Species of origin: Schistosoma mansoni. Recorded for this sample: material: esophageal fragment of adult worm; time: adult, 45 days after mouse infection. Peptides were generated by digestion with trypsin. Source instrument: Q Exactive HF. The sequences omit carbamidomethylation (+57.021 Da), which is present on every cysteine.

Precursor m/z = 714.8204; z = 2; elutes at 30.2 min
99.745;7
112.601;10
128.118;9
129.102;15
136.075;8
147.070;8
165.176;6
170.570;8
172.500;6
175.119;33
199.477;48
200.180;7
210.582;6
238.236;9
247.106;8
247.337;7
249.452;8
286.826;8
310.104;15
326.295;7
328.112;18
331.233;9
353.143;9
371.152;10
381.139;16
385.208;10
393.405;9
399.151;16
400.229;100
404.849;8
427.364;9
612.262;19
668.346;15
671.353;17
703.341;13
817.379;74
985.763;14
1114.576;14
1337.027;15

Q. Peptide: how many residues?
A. It has 13 residues.

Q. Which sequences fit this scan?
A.
  [Gln->pyro-Glu]-QDTANVNSTDPQR [0.99]

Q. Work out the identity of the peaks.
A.
175.119,y1
400.229,y3
703.341,y6
817.379,y7
328.112,b3
399.151,b4
612.262,b6
310.104,b3-H2O
381.139,b4-H2O

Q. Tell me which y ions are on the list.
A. y1, y3, y6 and y7.

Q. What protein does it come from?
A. Putative arf gtpase-activating protein (A0A3Q0KTV1), residues 284 to 296.

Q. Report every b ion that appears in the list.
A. b3, b4 and b6.